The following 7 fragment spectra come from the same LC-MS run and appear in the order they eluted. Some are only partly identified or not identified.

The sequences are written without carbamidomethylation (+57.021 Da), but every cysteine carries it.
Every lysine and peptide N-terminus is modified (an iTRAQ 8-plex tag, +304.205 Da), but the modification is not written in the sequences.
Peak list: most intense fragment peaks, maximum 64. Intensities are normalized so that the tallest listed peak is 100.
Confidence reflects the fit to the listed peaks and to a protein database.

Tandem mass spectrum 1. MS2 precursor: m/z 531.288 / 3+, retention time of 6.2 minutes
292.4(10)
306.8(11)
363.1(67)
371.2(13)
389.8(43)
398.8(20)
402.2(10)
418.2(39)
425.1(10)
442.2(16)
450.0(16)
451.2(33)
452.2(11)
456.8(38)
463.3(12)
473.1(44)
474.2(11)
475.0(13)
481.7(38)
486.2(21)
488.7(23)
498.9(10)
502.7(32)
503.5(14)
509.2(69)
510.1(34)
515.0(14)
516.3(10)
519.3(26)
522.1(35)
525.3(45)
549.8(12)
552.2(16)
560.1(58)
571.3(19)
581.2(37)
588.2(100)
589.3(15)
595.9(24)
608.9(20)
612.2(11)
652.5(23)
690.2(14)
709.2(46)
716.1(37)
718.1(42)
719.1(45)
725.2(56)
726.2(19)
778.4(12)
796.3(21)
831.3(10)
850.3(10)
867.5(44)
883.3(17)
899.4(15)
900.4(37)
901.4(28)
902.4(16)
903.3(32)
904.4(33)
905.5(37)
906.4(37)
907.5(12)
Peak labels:
* 363.1 = y6^2+
* 398.8 = y7^2+ or b4^2+
* 402.2 = y3
* 418.2 = b1
* 425.1 = b5-H2O^2+
* 442.2 = y8^2+
* 473.1 = y4
* 474.2 = y4 isotope
* 502.7 = b6^2+
* 525.3 = parent-H2O^3+
* 560.1 = b7^2+
* 581.2 = b2
* 588.2 = y5
* 589.3 = y5 isotope
* 595.9 = b8^2+
* 652.5 = b9^2+
* 709.2 = b3 or b10^2+
* 725.2 = y6
* 726.2 = y6 isotope
* 796.3 = b4 or y7
* 883.3 = y8
Ranking:
1. IYQSAHDAINR (99%)
Molecular formula: C62[13C]7H110N21[15N]O21 | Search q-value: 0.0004

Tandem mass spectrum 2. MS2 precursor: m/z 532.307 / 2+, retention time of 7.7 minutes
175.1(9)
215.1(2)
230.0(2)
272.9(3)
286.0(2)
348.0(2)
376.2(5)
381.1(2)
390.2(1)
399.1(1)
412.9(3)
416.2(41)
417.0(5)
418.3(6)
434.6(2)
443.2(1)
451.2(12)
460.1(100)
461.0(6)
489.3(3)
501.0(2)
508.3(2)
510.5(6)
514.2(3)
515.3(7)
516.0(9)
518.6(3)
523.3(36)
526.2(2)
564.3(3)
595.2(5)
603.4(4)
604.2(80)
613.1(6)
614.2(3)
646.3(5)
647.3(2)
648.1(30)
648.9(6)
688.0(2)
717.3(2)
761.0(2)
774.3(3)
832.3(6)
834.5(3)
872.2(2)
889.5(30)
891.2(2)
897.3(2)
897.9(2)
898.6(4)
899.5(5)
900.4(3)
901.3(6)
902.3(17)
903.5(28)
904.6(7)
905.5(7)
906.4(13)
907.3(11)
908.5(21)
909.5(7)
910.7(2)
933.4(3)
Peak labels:
* 175.1 = y1
* 376.2 = b1
* 460.1 = y4
* 461.0 = y4 isotope
* 489.3 = b2
* 523.3 = parent-H2O^2+
* 604.2 = b3
* 717.3 = b4
* 774.3 = b5
* 889.5 = b6
Ranking:
1. AIDLGDR (70%)

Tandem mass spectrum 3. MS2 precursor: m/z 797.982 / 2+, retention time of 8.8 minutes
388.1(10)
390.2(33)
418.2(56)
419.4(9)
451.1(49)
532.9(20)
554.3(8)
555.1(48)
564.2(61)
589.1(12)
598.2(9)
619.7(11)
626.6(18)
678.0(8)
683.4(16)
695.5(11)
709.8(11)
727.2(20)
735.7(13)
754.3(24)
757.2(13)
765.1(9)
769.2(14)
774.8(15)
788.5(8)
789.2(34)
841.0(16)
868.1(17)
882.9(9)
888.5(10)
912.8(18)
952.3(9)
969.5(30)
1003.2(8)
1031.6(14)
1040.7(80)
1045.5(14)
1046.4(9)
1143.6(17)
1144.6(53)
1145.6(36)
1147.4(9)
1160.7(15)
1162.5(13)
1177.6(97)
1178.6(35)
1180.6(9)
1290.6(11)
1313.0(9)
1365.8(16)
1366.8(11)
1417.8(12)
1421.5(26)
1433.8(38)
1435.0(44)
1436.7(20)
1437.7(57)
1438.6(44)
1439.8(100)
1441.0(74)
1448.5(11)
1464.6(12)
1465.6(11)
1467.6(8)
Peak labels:
* 390.2 = a1
* 418.2 = b1
* 451.1 = y1
* 555.1 = b2
* 564.2 = y2
* 589.1 = y7^2+
* 598.2 = a3
* 727.2 = y3
* 754.3 = b4
* 789.2 = parent-H2O^2+
* 969.5 = y5
* 1003.2 = a6
* 1031.6 = b6
* 1040.7 = y6
* 1144.6 = b7
* 1145.6 = b7 isotope
* 1177.6 = y7
* 1178.6 = y7 isotope
Ranking:
1. IHAQNYLK (99%)
Molecular formula: C59[13C]14H119N19[15N]2O18 | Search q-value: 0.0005

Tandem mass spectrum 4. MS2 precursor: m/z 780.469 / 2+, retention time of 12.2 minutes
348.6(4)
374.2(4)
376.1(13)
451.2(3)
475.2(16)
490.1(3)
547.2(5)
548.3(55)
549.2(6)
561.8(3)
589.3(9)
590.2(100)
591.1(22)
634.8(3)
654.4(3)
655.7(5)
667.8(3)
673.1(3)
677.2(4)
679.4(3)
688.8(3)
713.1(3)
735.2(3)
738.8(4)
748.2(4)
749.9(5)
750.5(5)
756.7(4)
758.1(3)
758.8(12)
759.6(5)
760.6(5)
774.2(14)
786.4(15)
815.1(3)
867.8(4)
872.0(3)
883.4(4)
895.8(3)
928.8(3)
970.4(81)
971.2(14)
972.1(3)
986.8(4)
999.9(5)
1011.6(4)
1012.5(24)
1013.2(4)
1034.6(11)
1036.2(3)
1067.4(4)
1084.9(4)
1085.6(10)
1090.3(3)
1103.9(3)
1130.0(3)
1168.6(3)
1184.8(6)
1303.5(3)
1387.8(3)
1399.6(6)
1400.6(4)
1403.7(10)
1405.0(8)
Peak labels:
* 376.1 = b1
* 451.2 = y1
* 475.2 = b2
* 548.3 = y2
* 549.2 = y2 isotope
* 590.2 = b3
* 591.1 = b3 isotope
* 677.2 = y3
* 774.2 = y4
* 786.4 = b5
* 883.4 = b6
* 970.4 = y6
* 1012.5 = b7
* 1085.6 = y7
Ranking:
1. AVDPVPEPK (99%)
Molecular formula: C57[13C]14H118N16[15N]2O20 | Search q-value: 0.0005

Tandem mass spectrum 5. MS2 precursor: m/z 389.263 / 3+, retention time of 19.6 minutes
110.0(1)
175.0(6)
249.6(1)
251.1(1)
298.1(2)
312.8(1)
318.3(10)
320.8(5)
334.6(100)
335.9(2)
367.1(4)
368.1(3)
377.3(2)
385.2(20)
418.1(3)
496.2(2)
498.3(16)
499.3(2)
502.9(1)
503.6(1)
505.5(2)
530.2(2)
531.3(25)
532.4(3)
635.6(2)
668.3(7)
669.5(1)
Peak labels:
* 110.0 = immonium H
* 175.0 = y1
* 318.3 = y5^2+
* 334.6 = b3^2+
* 367.1 = y3-H2O
* 385.2 = y3
* 418.1 = b1
* 498.3 = y4
* 499.3 = y4 isotope
* 531.3 = b2
* 532.4 = b2 isotope
* 668.3 = b3
* 669.5 = b3 isotope
Ranking:
1. LIHIPIR (99%)
Molecular formula: C48[13C]7H96N15[15N]O11 | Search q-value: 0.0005

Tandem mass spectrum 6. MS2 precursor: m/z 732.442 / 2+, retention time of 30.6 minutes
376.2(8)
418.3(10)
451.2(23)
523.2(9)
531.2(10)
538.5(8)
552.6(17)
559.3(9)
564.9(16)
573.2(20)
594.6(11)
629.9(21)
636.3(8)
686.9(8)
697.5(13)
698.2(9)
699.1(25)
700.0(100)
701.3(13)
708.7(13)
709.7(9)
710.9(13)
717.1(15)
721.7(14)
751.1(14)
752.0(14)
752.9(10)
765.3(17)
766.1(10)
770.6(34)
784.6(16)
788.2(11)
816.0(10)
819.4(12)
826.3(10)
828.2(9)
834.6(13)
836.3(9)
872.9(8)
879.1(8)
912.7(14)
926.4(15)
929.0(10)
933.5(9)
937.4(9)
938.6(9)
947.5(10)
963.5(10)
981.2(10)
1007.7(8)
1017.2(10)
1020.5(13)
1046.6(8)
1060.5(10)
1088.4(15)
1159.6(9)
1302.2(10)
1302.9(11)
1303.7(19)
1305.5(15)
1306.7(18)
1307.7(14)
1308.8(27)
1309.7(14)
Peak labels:
* 376.2 = b1
* 451.2 = y1
* 523.2 = b2
* 636.3 = b3
* 765.3 = b4
* 828.2 = y4
* 1088.4 = y6
Ranking:
1. AFLEFTK (90%)
Molecular formula: C56[13C]14H110N14[15N]2O17 | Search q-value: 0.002

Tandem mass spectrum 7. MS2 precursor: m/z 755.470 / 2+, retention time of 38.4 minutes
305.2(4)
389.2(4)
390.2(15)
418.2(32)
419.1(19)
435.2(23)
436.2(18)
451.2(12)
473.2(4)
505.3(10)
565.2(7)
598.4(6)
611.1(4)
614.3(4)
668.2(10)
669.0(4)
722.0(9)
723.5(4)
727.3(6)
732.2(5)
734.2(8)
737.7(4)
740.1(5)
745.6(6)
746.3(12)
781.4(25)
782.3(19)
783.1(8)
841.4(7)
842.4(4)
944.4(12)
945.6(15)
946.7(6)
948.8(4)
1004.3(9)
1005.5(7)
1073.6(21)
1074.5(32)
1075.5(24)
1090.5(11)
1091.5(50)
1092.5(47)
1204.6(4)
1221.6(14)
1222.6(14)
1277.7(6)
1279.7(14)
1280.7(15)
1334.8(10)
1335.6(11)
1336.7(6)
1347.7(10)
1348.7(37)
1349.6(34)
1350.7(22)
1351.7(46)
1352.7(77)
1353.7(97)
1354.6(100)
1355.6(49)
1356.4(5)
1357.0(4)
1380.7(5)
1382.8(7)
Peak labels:
* 390.2 = a1
* 418.2 = b1
* 451.2 = y1
* 473.2 = y5^2+
* 565.2 = b2
* 614.3 = y2
* 727.3 = y3
* 746.3 = parent-H2O^2+
* 945.6 = y5
* 946.7 = y5 isotope
Ranking:
1. LFAFIYK (90%)
Molecular formula: C62[13C]14H116N14[15N]2O15 | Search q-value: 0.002

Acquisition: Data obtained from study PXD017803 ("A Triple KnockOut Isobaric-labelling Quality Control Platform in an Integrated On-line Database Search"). The sample was taken from Saccharomyces cerevisiae. Proteins were subjected to digestion with trypsin. Spectra were acquired by CID fragmentation. The fragment scans are low resolution (about ±0.5 m/z).